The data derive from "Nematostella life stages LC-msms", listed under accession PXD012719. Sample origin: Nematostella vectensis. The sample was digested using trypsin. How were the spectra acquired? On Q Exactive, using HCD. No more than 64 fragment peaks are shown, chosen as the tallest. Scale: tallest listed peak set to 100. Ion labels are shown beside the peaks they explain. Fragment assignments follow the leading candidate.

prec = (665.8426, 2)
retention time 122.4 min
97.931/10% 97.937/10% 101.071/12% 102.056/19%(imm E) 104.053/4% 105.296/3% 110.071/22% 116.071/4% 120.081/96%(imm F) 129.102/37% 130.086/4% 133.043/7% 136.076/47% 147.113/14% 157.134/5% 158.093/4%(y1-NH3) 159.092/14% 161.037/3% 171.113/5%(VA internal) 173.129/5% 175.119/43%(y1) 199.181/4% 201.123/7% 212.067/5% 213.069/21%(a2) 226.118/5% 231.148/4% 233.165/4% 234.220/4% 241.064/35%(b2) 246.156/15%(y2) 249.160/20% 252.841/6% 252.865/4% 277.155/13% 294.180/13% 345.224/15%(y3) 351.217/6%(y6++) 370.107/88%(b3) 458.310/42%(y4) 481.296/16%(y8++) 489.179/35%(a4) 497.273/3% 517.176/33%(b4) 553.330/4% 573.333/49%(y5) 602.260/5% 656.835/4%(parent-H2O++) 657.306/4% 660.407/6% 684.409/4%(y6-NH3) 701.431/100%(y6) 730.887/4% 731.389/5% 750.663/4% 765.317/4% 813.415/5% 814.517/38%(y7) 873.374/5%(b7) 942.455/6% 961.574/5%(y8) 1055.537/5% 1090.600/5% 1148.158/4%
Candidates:
1. C(pyrocam)PEFIKDLVAR (favoured, 75%)
2. none of these (outside chance, 25%)